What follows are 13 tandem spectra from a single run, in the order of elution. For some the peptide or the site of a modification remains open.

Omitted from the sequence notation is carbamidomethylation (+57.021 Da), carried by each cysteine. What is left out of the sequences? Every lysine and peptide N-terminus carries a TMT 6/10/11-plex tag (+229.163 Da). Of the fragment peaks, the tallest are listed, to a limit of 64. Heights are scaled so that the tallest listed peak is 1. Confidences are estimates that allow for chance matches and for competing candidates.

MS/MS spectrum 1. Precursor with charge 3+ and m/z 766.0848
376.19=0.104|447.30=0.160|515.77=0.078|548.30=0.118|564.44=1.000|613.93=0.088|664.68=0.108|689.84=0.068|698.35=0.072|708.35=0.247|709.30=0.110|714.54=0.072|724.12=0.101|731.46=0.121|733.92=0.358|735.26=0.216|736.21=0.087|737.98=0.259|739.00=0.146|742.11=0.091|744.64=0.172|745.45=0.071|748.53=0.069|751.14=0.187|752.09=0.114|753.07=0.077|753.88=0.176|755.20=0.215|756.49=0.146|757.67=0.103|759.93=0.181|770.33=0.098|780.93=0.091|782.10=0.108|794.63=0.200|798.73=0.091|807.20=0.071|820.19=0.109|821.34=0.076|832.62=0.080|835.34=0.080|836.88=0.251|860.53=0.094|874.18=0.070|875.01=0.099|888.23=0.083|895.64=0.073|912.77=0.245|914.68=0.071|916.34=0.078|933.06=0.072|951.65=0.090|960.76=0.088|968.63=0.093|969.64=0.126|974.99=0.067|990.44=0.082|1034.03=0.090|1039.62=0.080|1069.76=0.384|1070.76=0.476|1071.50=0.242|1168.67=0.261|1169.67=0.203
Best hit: SQSVRPGADVTFICTAK as its M+1 isotope, 65%; alternatively SQ[Deamidated]SVRPGADVTFICTAK, 15%
The 1 Da shift has two readings: isotope or deamidation.
Labelled peaks for the first candidate:
564.44	b9(2+)
1069.76	y7
1168.67	y8
737.98	b12(2+)
708.35	y4
755.20	y12(2+)
1169.67	y8 iso1
794.63	b13(2+)
759.93	prec-18(3+)
447.30	y2
548.30	y3
709.30	y4 iso1
664.68	b11(2+)
376.19	y1
968.63	y6
960.76	b16(2+)
613.93	b10(2+)

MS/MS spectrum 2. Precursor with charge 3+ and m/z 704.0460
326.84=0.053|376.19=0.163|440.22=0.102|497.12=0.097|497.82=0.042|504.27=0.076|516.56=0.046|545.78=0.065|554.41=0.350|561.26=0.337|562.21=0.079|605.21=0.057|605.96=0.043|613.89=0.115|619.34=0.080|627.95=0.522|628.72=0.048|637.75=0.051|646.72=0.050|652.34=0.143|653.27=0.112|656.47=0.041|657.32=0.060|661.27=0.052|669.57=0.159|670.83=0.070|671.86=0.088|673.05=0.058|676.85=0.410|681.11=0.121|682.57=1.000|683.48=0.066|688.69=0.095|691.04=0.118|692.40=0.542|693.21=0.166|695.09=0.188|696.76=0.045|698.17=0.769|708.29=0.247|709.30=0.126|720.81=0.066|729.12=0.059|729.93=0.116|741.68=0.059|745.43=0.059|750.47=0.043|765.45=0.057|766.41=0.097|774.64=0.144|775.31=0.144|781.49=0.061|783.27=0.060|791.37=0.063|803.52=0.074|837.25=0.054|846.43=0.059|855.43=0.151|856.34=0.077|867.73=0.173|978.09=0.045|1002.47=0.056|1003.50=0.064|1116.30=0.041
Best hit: AITHLNNNFM[Oxidation]FGQK as its M+1 isotope, 65%; alternatively AITHLNN[Deamidated]NFM[Oxidation]FGQK, 10%
Labelled peaks for the first candidate:
692.40	b10-18(2+)
627.95	b9(2+)
554.41	b8(2+)
561.26	y3
708.29	y4
867.73	b13(2+)
376.19	y1
855.43	y5
775.31	b11(2+)
652.34	b4
709.30	y4 iso1
440.22	b6(2+)
497.12	b7(2+)
562.21	y3 iso1
856.34	y5 iso1
504.27	y2
803.52	b12(2+)
765.45	b5
1002.47	y6

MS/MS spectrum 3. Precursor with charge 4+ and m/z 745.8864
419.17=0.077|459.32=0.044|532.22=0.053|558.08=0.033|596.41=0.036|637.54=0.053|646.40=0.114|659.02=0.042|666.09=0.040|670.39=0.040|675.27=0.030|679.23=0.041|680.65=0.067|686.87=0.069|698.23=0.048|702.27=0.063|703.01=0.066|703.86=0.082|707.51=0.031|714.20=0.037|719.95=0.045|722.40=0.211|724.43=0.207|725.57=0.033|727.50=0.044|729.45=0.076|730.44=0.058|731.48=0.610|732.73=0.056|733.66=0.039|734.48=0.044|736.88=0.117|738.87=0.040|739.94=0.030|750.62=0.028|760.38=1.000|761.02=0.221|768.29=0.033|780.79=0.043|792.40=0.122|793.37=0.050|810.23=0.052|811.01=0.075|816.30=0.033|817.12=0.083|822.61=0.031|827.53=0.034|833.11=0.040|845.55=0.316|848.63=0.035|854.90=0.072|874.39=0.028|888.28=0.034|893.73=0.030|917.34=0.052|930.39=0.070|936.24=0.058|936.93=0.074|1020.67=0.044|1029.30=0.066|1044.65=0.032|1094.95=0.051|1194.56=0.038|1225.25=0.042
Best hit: GPP[Oxidation]GRP[Oxidation]GLP[Oxidation]GADGLP[Oxidation]GPP[Oxidation]GTMLM[Oxidation]LPFR, 60%
Labelled peaks:
760.38	b14(2+)
731.48	y13(2+)
845.55	b16(2+)
722.40	y13-18(2+)
792.40	y6
646.40	y11(2+)
817.12	b15(2+)
703.86	b13(2+)
419.17	y3
793.37	y6 iso1
1225.25	b23(2+)
679.23	y5
1194.56	y10

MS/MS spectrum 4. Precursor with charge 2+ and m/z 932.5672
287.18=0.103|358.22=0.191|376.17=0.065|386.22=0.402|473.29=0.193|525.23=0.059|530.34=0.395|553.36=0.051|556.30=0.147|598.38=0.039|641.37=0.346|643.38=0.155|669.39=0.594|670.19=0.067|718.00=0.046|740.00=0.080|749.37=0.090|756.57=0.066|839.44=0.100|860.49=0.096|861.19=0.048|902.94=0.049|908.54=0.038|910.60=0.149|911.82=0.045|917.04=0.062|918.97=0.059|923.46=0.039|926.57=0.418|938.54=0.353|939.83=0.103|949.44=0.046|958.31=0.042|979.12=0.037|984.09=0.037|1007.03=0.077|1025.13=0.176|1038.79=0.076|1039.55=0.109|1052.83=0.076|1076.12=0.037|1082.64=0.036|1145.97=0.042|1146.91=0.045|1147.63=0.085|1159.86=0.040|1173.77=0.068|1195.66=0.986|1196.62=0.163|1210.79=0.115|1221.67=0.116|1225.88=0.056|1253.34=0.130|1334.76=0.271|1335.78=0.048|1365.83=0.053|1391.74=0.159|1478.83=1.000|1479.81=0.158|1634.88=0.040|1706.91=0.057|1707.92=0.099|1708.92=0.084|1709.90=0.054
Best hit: GVP[Oxidation]GLP[Oxidation]GVP[Oxidation]GLLGPK, 75%
Labelled peaks:
1478.83	y13
1195.66	y10
669.39	b5
926.57	y7
386.22	b2
530.34	y3
938.54	b8
641.37	a5
1334.76	b12
473.29	y2
358.22	a2 or y1-18
1196.62	y10 iso1
1391.74	b13
1479.81	y13 iso1
643.38	y4
910.60	a8
556.30	b4
1221.67	b11
287.18	b1
839.44	b7
740.00	y13(2+)
670.19	b5 iso1
756.57	y5
376.17	y1
1365.83	y12
1335.78	b12 iso1
598.38	y10(2+)
923.46	prec-18(2+)
908.54	y7-18
1082.64	y9

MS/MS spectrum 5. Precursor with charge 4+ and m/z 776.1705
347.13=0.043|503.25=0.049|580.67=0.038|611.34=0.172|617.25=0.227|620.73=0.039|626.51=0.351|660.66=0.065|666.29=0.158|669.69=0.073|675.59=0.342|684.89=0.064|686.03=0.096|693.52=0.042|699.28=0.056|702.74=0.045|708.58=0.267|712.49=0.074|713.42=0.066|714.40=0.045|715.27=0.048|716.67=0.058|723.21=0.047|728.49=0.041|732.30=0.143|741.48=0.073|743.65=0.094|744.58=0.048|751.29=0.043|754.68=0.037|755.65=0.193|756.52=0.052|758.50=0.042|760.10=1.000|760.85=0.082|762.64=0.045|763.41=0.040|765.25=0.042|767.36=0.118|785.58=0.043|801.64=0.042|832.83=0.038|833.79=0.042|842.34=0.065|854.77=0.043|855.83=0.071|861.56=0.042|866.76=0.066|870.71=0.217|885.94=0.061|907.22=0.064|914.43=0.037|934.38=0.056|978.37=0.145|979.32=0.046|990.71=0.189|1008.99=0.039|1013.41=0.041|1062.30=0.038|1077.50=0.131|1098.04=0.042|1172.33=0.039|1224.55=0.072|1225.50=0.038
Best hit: LRPGSPSLALFLSN[Deamidated]GHFVAQM[Oxidation]EGLGTR, 50%; alternatively LRPGSPSLALFLSNGHFVAQM[Oxidation]EGLGTR as its M+1 isotope, 40%
The 1 Da shift has two readings: isotope or deamidation.
Labelled peaks for the first candidate:
626.51	b16(3+)
675.59	b17(3+)
870.71	b15(2+)
755.65	y21(3+)
611.34	b10(2+)
978.37	y9
1077.50	y10
767.36	y14(2+)
1224.55	y11
503.25	y5
979.32	y9 iso1
1098.04	b19(2+)
1225.50	y11 iso1

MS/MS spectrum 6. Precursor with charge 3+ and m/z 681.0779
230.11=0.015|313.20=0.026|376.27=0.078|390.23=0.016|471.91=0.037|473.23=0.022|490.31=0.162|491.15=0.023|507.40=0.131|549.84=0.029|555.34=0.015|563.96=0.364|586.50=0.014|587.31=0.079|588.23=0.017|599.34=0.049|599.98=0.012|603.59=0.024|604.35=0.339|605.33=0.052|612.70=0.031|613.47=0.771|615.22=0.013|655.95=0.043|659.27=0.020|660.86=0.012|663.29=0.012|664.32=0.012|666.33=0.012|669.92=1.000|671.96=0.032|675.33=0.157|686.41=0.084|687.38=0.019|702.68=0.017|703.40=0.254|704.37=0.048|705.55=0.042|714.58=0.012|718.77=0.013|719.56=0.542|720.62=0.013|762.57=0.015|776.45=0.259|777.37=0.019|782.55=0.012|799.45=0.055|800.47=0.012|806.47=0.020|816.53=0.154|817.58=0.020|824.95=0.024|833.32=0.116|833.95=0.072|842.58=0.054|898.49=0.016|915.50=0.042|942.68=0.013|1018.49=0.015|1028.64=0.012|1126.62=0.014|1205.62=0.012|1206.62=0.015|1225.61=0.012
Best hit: GLQ[Deamidated]HLYALVLVNNK, 95%
Labelled peaks:
669.92	b10(2+)
613.47	b9(2+)
719.56	b11(2+)
563.96	b8(2+)
604.35	y3
776.45	b12(2+)
703.40	y4
490.31	y2
675.33	prec-18(3+)
816.53	y5
507.40	b7(2+)
833.32	b13(2+)
686.41	y4-17
587.31	y3-17
376.27	y1
799.45	y5-17
605.33	y3 iso1
704.37	y4 iso1
915.50	y6
471.91	b6(2+)
491.15	y2 iso1
473.23	y2-17
817.58	y5 iso1
687.38	y4-17 iso1
588.23	y3-17 iso1
1126.62	b8
1028.64	y7
800.47	y5-17 iso1

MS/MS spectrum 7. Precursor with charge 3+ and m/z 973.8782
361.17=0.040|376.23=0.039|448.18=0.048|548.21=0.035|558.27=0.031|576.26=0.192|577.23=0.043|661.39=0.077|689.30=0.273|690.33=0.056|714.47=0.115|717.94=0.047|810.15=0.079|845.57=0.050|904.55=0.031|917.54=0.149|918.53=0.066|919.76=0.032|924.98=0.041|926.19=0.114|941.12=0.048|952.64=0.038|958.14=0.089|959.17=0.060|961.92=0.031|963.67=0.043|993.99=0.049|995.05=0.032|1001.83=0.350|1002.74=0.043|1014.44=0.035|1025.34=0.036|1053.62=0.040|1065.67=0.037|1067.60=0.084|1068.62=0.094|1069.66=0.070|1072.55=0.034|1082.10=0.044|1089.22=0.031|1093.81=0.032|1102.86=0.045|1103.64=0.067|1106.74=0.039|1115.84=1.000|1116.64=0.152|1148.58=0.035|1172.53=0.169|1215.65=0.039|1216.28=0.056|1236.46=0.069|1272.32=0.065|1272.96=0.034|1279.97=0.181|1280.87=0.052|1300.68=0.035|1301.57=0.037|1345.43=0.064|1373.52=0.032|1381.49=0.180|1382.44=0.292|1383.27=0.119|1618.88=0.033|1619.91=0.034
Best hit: MSQLPMPGGTAPSPLRPWAPQIK as its M+1 isotope, 99%
Labelled peaks:
1115.84	y19(2+)
1001.83	y17(2+)
689.30	b4
576.26	b3
1279.97	y22(2+)
1172.53	y20(2+)
917.54	b6
714.47	y4
926.19	b16(2+)
1068.62	y7
810.15	y12(2+)
661.39	a4
1069.66	y7 iso1
918.53	b6 iso1
1272.32	b22(2+)
845.57	y13(2+)
448.18	b2
717.94	y10(2+)
577.23	b3 iso1
361.17	b1
1053.62	b8-18
1215.65	b21(2+)
376.23	y1
548.21	a3
1014.44	b7
1300.68	b11
1619.91	y12 iso1
1618.88	y12
558.27	b3-18

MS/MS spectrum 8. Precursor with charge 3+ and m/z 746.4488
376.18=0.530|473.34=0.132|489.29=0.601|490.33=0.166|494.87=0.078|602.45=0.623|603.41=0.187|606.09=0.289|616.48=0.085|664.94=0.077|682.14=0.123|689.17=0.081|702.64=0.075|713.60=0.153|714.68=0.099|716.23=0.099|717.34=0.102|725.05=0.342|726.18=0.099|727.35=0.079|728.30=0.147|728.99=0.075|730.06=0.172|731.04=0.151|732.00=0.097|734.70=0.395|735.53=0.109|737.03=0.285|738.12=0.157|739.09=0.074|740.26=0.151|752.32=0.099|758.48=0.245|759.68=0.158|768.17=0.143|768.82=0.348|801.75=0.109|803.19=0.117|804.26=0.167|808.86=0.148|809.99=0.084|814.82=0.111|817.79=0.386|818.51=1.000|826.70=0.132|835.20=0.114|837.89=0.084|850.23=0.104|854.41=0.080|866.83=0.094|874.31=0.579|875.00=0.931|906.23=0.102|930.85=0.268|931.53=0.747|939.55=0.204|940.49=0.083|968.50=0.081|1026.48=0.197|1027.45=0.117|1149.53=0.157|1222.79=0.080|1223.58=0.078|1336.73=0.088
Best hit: FLTN[Deamidated]AYSPVQQGVIIK, 60%; alternatively FLTNAYSPVQ[Deamidated]QGVIIK, 15%; alternatively FLTNAYSPVQQ[Deamidated]GVIIK, 10%
Labelled peaks for the first candidate:
818.51	b13(2+)
931.53	b15(2+) or y15(2+)
602.45	y3
489.29	y2
874.31	y14(2+)
376.18	y1
768.82	b12(2+)
606.09	y9(2+)
758.48	y5
603.41	y3 iso1
1223.58	b9

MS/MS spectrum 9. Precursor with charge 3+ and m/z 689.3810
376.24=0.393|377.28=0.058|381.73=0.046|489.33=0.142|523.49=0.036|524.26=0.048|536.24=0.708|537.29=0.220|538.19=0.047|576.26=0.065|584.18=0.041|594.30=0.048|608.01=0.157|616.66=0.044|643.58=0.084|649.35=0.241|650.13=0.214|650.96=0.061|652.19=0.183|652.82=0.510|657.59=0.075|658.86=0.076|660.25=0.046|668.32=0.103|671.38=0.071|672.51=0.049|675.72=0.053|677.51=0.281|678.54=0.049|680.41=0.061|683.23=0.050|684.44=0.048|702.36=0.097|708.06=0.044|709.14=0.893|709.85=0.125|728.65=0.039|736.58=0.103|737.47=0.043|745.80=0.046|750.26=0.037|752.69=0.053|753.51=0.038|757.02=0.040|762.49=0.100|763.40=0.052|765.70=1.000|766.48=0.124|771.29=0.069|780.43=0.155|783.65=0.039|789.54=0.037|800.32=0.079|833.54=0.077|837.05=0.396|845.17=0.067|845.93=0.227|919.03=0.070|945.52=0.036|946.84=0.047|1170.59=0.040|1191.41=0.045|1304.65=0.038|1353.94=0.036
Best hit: ISVCQQ[Deamidated]TWALLCK, 40%; alternatively ISVCQ[Deamidated]QTWALLCK, 35%; alternatively ISVCQQTWALLCK as its M+1 isotope, 15%
The 1 Da shift has two readings: isotope or deamidation.
Labelled peaks for the first candidate:
765.70	b11(2+)
709.14	b10(2+)
536.24	y2
652.82	b9(2+)
837.05	b12-18(2+)
376.24	y1
649.35	y3
845.93	b12(2+)
537.29	y2 iso1
762.49	y4
833.54	y5
671.38	b4-18
377.28	y1 iso1
763.40	y4 iso1
524.26	b7(2+)
381.73	y4(2+)
1304.65	b9

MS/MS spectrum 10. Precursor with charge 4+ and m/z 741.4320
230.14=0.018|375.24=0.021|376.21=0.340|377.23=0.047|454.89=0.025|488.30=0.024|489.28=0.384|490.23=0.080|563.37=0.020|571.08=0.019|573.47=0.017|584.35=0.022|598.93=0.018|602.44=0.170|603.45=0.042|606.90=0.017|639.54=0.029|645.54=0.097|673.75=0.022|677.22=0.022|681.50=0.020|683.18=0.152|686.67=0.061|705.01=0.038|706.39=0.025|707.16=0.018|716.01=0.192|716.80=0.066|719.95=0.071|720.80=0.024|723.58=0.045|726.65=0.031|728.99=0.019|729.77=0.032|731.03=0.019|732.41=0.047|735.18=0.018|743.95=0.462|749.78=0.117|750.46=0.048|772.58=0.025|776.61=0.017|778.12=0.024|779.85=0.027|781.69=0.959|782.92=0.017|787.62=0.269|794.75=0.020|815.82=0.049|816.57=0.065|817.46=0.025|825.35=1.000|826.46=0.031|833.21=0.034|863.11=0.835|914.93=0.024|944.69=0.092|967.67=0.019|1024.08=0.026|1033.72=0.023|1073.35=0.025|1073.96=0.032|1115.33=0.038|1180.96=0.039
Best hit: LGYSPLHQAAQQGHTDIVTLLLK as its M+1 isotope, 95%
Labelled peaks:
825.35	b21(3+)
863.11	b22(3+)
489.28	y2
376.21	y1
787.62	b20(3+)
716.01	b18(3+)
602.44	y3
683.18	b17(3+)
749.78	b19(3+)
645.54	b16(3+)
490.23	y2 iso1
719.95	y11(2+)
816.57	y5
377.23	y1 iso1
603.45	y3 iso1
1024.08	b17(2+)
817.46	y5 iso1

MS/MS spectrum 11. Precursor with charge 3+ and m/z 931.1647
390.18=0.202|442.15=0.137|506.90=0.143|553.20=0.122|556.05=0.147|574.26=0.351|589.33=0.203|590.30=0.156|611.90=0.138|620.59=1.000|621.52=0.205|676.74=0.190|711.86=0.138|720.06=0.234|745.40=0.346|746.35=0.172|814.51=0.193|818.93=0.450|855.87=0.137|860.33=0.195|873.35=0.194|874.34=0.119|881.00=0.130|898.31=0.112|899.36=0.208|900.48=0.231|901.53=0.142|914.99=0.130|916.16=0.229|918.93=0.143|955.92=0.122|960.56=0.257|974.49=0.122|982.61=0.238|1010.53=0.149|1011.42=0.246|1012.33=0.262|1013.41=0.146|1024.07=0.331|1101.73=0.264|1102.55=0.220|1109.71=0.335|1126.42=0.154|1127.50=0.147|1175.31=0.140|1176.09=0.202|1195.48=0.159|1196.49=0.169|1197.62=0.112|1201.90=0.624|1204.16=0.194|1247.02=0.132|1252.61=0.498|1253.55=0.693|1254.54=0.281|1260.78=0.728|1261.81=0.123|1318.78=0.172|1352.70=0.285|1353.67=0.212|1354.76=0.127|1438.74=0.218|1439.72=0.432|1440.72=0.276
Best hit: CPSPPMINLISVGGQHQGVFGLPR as its M+1 isotope, 30%; alternatively CPSPPMINLISVGGQHQ[Deamidated]GVFGLPR, 25%; alternatively CPSPPMIN[Deamidated]LISVGGQHQGVFGLPR, 15%; alternatively CPSPPMINLISVGGQ[Deamidated]HQGVFGLPR, 15%
Labelled peaks for the first candidate:
1252.61	y12
1439.72	b11
574.26	b3
745.40	y7
1352.70	b10
1440.72	b11 iso1
1101.73	b19(2+)
720.06	y14(2+)
1438.74	y14
1353.67	b10 iso1
899.36	b6
589.33	y5
390.18	b1
873.35	y8
746.35	y7 iso1
1195.48	y11
1126.42	b8
1010.53	y9
1175.31	b20(2+)
442.15	y4
874.34	y8 iso1

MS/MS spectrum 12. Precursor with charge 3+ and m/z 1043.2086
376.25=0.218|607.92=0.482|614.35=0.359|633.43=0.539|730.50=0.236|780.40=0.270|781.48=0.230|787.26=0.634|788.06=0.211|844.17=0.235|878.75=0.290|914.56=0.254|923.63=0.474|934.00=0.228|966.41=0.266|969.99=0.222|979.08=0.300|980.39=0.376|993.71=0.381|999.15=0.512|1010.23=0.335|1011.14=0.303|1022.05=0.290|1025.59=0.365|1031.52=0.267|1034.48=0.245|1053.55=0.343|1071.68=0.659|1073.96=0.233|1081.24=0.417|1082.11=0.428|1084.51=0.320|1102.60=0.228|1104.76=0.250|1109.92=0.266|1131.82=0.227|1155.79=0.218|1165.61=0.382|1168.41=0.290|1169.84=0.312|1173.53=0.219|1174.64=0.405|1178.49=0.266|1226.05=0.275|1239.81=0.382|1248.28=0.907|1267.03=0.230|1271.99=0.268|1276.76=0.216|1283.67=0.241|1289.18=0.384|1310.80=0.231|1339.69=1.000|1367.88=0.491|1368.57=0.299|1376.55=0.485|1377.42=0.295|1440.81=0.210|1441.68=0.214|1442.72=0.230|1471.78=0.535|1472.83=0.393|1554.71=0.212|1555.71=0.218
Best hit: TCAHLFTATINLNSAN[Deamidated]DSWFGSLK, 45%; alternatively TCAHLFTATINLN[Deamidated]SANDSWFGSLK, 35%; alternatively TCAHLFTATIN[Deamidated]LNSANDSWFGSLK, 10%
The site of the modification is ambiguous.
Labelled peaks for the first candidate:
1248.28	b20(2+)
787.26	b12(2+)
633.43	y4
999.15	y16(2+)
1367.88	b23-18(2+)
1376.55	b23(2+)
1174.64	b19(2+)
980.39	b16(2+)
1053.55	y7
1168.41	y8
780.40	y5
966.41	y6
1034.48	y17(2+)
1283.67	y9
730.50	b11(2+)
844.17	b13(2+)
1442.72	b11-17
1131.82	b8
376.25	y1
1276.76	b21(2+)
1441.68	y11

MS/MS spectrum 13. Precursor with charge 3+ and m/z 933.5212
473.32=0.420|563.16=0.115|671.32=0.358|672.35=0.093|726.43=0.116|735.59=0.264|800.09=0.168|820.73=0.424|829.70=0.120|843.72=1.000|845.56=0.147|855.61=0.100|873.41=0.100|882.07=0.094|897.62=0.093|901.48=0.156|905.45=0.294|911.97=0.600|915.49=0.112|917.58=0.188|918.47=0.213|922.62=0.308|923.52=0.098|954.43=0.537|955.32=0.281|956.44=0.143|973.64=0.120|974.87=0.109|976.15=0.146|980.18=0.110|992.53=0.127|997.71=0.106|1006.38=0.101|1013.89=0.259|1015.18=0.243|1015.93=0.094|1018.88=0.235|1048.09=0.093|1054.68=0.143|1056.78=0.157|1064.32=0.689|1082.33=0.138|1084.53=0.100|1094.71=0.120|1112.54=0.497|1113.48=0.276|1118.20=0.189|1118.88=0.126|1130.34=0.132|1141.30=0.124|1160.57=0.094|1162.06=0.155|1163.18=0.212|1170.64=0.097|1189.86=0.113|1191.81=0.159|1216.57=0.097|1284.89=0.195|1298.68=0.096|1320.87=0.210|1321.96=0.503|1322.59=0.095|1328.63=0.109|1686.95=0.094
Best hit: WFYIDFGGLKPAGSEPTPK as its M+1 isotope, 99%
Labelled peaks:
843.72	b10(2+)
1064.32	b15(2+)
954.43	b5
1112.54	y9 or b16(2+)
820.73	y12(2+)
473.32	y2
671.32	y4
922.62	y14(2+)
955.32	b5 iso1
735.59	y10(2+)
918.47	b12-18(2+)
1163.18	b17(2+)
1118.20	y17(2+)
1191.81	y18(2+)
726.43	b3 or y10-18(2+)
563.16	b2
980.18	y15(2+)
1328.63	b9
672.35	y4 iso1

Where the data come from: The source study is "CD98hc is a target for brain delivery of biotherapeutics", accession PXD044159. This sample is of Homo sapiens origin. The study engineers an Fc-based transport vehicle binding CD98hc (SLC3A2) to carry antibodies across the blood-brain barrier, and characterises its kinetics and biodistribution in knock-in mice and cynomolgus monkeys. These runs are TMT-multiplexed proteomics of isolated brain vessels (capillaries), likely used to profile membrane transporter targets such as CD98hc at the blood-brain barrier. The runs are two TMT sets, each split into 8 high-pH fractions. The peptides result from digestion with trypsin. Mass spectrometer Orbitrap Fusion, fragmentation CID. Fragment m/z values are accurate only to about 0.5.